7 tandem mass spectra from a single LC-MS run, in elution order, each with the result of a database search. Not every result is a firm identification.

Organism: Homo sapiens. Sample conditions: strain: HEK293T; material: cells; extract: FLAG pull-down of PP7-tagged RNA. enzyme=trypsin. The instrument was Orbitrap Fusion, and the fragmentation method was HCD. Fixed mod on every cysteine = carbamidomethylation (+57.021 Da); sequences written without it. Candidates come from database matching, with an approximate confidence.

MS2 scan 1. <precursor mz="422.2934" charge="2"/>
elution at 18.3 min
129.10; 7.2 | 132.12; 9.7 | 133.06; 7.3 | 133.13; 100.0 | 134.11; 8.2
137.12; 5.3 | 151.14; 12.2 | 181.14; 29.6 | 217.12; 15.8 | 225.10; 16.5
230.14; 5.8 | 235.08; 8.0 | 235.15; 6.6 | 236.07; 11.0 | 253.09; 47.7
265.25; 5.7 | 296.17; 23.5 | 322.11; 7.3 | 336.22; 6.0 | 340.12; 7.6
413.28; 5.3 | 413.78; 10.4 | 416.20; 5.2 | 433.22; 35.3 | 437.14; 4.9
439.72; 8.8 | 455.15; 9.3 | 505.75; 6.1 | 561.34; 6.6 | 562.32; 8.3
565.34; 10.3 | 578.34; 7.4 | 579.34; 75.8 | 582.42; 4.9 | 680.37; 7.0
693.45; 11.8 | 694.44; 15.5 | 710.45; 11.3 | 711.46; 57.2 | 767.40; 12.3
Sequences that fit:
- K[Label:2H(4)]K[Label:2H(4)]GVSGQK[Label:2H(4)] [very high]
Peak identities:
129.10; 7.2 [?] | 132.12; 9.7 [?] | 133.06; 7.3 [?] | 133.13; 100.0 [y1-H2O] | 134.11; 8.2 [y1-NH3]
137.12; 5.3 [?] | 151.14; 12.2 [y1] | 181.14; 29.6 [?] | 217.12; 15.8 [?] | 225.10; 16.5 [?]
230.14; 5.8 [?] | 235.08; 8.0 [?] | 235.15; 6.6 [?] | 236.07; 11.0 [?] | 253.09; 47.7 [?]
265.25; 5.7 [b2] | 296.17; 23.5 [?] | 322.11; 7.3 [?] | 336.22; 6.0 [y3] | 340.12; 7.6 [?]
413.28; 5.3 [?] | 413.78; 10.4 [prec-NH3 2+] | 416.20; 5.2 [?] | 433.22; 35.3 [?] | 437.14; 4.9 [?]
439.72; 8.8 [?] | 455.15; 9.3 [?] | 505.75; 6.1 [?] | 561.34; 6.6 [?] | 562.32; 8.3 [y6-NH3]
565.34; 10.3 [?] | 578.34; 7.4 [?] | 579.34; 75.8 [y6] | 582.42; 4.9 [?] | 680.37; 7.0 [?]
693.45; 11.8 [b7] | 694.44; 15.5 [?] | 710.45; 11.3 [?] | 711.46; 57.2 [y7] | 767.40; 12.3 [?]

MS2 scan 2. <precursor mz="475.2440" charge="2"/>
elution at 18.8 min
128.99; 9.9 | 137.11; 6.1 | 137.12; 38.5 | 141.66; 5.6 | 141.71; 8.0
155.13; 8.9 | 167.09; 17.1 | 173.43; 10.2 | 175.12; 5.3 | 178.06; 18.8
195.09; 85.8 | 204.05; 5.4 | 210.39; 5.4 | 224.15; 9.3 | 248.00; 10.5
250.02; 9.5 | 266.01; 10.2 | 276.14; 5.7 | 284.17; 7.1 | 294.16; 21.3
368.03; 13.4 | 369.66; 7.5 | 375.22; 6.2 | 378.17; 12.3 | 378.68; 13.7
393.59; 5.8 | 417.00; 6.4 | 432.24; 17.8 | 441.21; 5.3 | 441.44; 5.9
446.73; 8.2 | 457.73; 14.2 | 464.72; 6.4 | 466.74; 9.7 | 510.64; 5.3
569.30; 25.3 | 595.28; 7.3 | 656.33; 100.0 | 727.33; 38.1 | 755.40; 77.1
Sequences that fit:
- GHVSHGHGR[Label:13C(6)] [very high]
Peak identities:
128.99; 9.9 [?] | 137.11; 6.1 [?] | 137.12; 38.5 [?] | 141.66; 5.6 [?] | 141.71; 8.0 [?]
155.13; 8.9 [?] | 167.09; 17.1 [a2] | 173.43; 10.2 [?] | 175.12; 5.3 [?] | 178.06; 18.8 [?]
195.09; 85.8 [b2] | 204.05; 5.4 [?] | 210.39; 5.4 [?] | 224.15; 9.3 [?] | 248.00; 10.5 [?]
250.02; 9.5 [?] | 266.01; 10.2 [?] | 276.14; 5.7 [b3-H2O] | 284.17; 7.1 [?] | 294.16; 21.3 [b3]
368.03; 13.4 [?] | 369.66; 7.5 [?] | 375.22; 6.2 [y3] | 378.17; 12.3 [?] | 378.68; 13.7 [?]
393.59; 5.8 [?] | 417.00; 6.4 [?] | 432.24; 17.8 [y4] | 441.21; 5.3 [?] | 441.44; 5.9 [?]
446.73; 8.2 [y8 2+] | 457.73; 14.2 [?] | 464.72; 6.4 [?] | 466.74; 9.7 [?] | 510.64; 5.3 [?]
569.30; 25.3 [y5] | 595.28; 7.3 [?] | 656.33; 100.0 [y6] | 727.33; 38.1 [?] | 755.40; 77.1 [y7]

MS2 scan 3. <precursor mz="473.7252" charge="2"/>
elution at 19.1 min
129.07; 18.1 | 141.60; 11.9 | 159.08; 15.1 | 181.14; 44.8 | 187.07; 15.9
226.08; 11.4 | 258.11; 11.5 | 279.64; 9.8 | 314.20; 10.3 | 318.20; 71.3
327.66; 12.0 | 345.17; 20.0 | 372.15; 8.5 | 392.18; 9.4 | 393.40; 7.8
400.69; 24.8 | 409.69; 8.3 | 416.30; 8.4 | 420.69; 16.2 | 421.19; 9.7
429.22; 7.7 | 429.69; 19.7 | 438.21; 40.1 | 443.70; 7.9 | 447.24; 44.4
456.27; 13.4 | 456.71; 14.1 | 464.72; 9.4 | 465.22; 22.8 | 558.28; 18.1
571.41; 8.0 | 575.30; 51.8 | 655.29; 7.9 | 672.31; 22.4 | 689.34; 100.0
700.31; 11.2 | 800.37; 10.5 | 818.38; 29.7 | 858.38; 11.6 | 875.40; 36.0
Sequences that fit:
- AGENQEHR[Label:13C(6)] [very high]
Peak identities:
129.07; 18.1 [b2] | 141.60; 11.9 [?] | 159.08; 15.1 [int(GE-CO)] | 181.14; 44.8 [y1] | 187.07; 15.9 [int(GE)]
226.08; 11.4 [?] | 258.11; 11.5 [b3] | 279.64; 9.8 [y4-NH3 2+] | 314.20; 10.3 [?] | 318.20; 71.3 [y2]
327.66; 12.0 [?] | 345.17; 20.0 [y5 2+] | 372.15; 8.5 [b4] | 392.18; 9.4 [?] | 393.40; 7.8 [?]
400.69; 24.8 [y6-H2O 2+] | 409.69; 8.3 [y6 2+] | 416.30; 8.4 [?] | 420.69; 16.2 [?] | 421.19; 9.7 [?]
429.22; 7.7 [?] | 429.69; 19.7 [y7-NH3 2+] | 438.21; 40.1 [y7 2+] | 443.70; 7.9 [?] | 447.24; 44.4 [y3]
456.27; 13.4 [?] | 456.71; 14.1 [?] | 464.72; 9.4 [prec-H2O 2+] | 465.22; 22.8 [prec-NH3 2+] | 558.28; 18.1 [y4-NH3]
571.41; 8.0 [?] | 575.30; 51.8 [y4] | 655.29; 7.9 [?] | 672.31; 22.4 [y5-NH3] | 689.34; 100.0 [y5]
700.31; 11.2 [?] | 800.37; 10.5 [y6-H2O] | 818.38; 29.7 [y6] | 858.38; 11.6 [y7-NH3] | 875.40; 36.0 [y7]

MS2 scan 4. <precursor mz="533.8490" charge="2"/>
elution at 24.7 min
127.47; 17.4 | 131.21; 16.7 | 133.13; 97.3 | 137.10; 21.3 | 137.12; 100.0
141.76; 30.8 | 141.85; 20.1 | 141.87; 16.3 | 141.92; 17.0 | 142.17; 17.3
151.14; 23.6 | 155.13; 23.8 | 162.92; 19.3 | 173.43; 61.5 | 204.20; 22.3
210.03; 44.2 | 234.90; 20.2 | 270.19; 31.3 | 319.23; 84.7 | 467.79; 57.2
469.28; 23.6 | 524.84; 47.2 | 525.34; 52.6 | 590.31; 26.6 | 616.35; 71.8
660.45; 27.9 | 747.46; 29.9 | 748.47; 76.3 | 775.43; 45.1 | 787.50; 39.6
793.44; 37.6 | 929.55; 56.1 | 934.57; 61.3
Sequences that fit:
- K[Label:2H(4)]FQAHK[Label:2H(4)]PAK[Label:2H(4)] [very high]
Peak identities:
127.47; 17.4 [?] | 131.21; 16.7 [?] | 133.13; 97.3 [y1-H2O] | 137.10; 21.3 [?] | 137.12; 100.0 [?]
141.76; 30.8 [?] | 141.85; 20.1 [?] | 141.87; 16.3 [?] | 141.92; 17.0 [?] | 142.17; 17.3 [?]
151.14; 23.6 [y1] | 155.13; 23.8 [?] | 162.92; 19.3 [?] | 173.43; 61.5 [?] | 204.20; 22.3 [?]
210.03; 44.2 [?] | 234.90; 20.2 [?] | 270.19; 31.3 [?] | 319.23; 84.7 [y3] | 467.79; 57.2 [y8 2+]
469.28; 23.6 [?] | 524.84; 47.2 [prec-H2O 2+] | 525.34; 52.6 [prec-NH3 2+] | 590.31; 26.6 [?] | 616.35; 71.8 [b5]
660.45; 27.9 [?] | 747.46; 29.9 [?] | 748.47; 76.3 [b6] | 775.43; 45.1 [?] | 787.50; 39.6 [y7]
793.44; 37.6 [?] | 929.55; 56.1 [?] | 934.57; 61.3 [y8]

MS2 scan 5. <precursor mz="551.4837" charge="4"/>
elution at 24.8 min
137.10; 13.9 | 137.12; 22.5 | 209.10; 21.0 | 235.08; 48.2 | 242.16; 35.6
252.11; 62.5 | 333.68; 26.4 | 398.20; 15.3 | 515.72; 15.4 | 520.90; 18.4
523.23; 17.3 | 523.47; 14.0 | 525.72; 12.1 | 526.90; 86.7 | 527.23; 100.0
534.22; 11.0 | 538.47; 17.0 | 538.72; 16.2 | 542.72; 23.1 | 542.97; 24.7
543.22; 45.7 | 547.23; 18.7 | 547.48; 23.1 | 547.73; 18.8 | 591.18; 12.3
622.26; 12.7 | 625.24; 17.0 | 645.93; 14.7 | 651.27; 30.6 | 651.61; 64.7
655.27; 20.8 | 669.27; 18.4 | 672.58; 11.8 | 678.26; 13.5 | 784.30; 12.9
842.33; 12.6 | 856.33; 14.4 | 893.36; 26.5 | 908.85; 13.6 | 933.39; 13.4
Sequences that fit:
- NHSGNDER[Label:13C(6)15N(4)]DEEDEER[Label:13C(6)15N(4)]ESK[Label:13C(6)15N(2)] [low]
Peak identities:
137.10; 13.9 [?] | 137.12; 22.5 [y1-H2O] | 209.10; 21.0 [?] | 235.08; 48.2 [b2-NH3] | 242.16; 35.6 [y2]
252.11; 62.5 [b2] | 333.68; 26.4 [y5 2+] | 398.20; 15.3 [y6 2+] | 515.72; 15.4 [?] | 520.90; 18.4 [?]
523.23; 17.3 [?] | 523.47; 14.0 [?] | 525.72; 12.1 [?] | 526.90; 86.7 [y12 3+] | 527.23; 100.0 [y12 3+ M+1]
534.22; 11.0 [?] | 538.47; 17.0 [?] | 538.72; 16.2 [?] | 542.72; 23.1 [?] | 542.97; 24.7 [?]
543.22; 45.7 [?] | 547.23; 18.7 [prec-NH3 4+] | 547.48; 23.1 [prec-NH3 4+ M+1] | 547.73; 18.8 [prec-NH3 4+ M+2] | 591.18; 12.3 [?]
622.26; 12.7 [y15 3+] | 625.24; 17.0 [b6] | 645.93; 14.7 [?] | 651.27; 30.6 [y16 3+] | 651.61; 64.7 [y16 3+ M+1]
655.27; 20.8 [?] | 669.27; 18.4 [?] | 672.58; 11.8 [?] | 678.26; 13.5 [?] | 784.30; 12.9 [?]
842.33; 12.6 [?] | 856.33; 14.4 [?] | 893.36; 26.5 [?] | 908.85; 13.6 [?] | 933.39; 13.4 [?]

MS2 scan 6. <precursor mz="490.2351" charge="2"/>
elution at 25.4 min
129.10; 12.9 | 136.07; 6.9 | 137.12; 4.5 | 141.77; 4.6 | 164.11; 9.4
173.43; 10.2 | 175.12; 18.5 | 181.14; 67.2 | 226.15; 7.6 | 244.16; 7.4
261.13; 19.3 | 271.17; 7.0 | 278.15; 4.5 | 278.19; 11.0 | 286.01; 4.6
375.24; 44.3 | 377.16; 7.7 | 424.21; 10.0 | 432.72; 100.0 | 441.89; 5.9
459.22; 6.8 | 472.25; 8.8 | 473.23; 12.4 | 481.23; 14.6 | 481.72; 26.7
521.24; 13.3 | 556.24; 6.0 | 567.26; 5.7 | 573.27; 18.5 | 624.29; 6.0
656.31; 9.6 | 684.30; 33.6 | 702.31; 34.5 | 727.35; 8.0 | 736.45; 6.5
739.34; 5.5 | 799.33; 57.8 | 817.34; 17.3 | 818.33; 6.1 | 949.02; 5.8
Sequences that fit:
- DR[Label:13C(6)]ENYDR[Label:13C(6)] [very high]
Peak identities:
129.10; 12.9 [?] | 136.07; 6.9 [imm. Y] | 137.12; 4.5 [?] | 141.77; 4.6 [?] | 164.11; 9.4 [y1-NH3]
173.43; 10.2 [?] | 175.12; 18.5 [?] | 181.14; 67.2 [y1] | 226.15; 7.6 [?] | 244.16; 7.4 [?]
261.13; 19.3 [b4 2+] | 271.17; 7.0 [?] | 278.15; 4.5 [b2] | 278.19; 11.0 [?] | 286.01; 4.6 [?]
375.24; 44.3 [?] | 377.16; 7.7 [?] | 424.21; 10.0 [y6-NH3 2+] | 432.72; 100.0 [y6 2+] | 441.89; 5.9 [?]
459.22; 6.8 [y3] | 472.25; 8.8 [?] | 473.23; 12.4 [?] | 481.23; 14.6 [prec-H2O 2+] | 481.72; 26.7 [prec-NH3 2+]
521.24; 13.3 [b4] | 556.24; 6.0 [y4-NH3] | 567.26; 5.7 [?] | 573.27; 18.5 [y4] | 624.29; 6.0 [?]
656.31; 9.6 [?] | 684.30; 33.6 [b5] | 702.31; 34.5 [y5] | 727.35; 8.0 [?] | 736.45; 6.5 [?]
739.34; 5.5 [?] | 799.33; 57.8 [b6] | 817.34; 17.3 [?] | 818.33; 6.1 [?] | 949.02; 5.8 [?]

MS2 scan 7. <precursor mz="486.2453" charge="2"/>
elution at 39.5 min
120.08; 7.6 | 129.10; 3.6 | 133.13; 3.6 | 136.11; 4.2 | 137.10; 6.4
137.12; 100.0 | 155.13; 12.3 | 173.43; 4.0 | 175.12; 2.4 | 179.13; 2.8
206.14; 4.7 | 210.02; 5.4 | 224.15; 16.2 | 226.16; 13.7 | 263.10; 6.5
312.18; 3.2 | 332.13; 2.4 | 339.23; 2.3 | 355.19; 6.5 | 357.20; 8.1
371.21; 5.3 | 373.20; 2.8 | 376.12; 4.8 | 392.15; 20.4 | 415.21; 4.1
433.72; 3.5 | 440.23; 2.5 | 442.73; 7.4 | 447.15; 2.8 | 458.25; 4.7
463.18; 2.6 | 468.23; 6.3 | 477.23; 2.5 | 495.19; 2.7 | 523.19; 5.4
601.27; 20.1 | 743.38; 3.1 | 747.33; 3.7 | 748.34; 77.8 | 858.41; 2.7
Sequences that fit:
- SK[Label:13C(6)15N(2)]FEDMAK[Label:13C(6)15N(2)] [very high]
Peak identities:
120.08; 7.6 [imm. F] | 129.10; 3.6 [?] | 133.13; 3.6 [?] | 136.11; 4.2 [?] | 137.10; 6.4 [?]
137.12; 100.0 [y1-H2O] | 155.13; 12.3 [y1] | 173.43; 4.0 [?] | 175.12; 2.4 [?] | 179.13; 2.8 [?]
206.14; 4.7 [b2-H2O] | 210.02; 5.4 [?] | 224.15; 16.2 [b2] | 226.16; 13.7 [y2] | 263.10; 6.5 [?]
312.18; 3.2 [?] | 332.13; 2.4 [?] | 339.23; 2.3 [?] | 355.19; 6.5 [?] | 357.20; 8.1 [y3]
371.21; 5.3 [b3] | 373.20; 2.8 [?] | 376.12; 4.8 [int(EDM)] | 392.15; 20.4 [int(FED)] | 415.21; 4.1 [?]
433.72; 3.5 [?] | 440.23; 2.5 [?] | 442.73; 7.4 [y7 2+] | 447.15; 2.8 [int(EDMA)] | 458.25; 4.7 [?]
463.18; 2.6 [?] | 468.23; 6.3 [?] | 477.23; 2.5 [?] | 495.19; 2.7 [?] | 523.19; 5.4 [int(FEDM)]
601.27; 20.1 [y5] | 743.38; 3.1 [?] | 747.33; 3.7 [?] | 748.34; 77.8 [y6] | 858.41; 2.7 [?]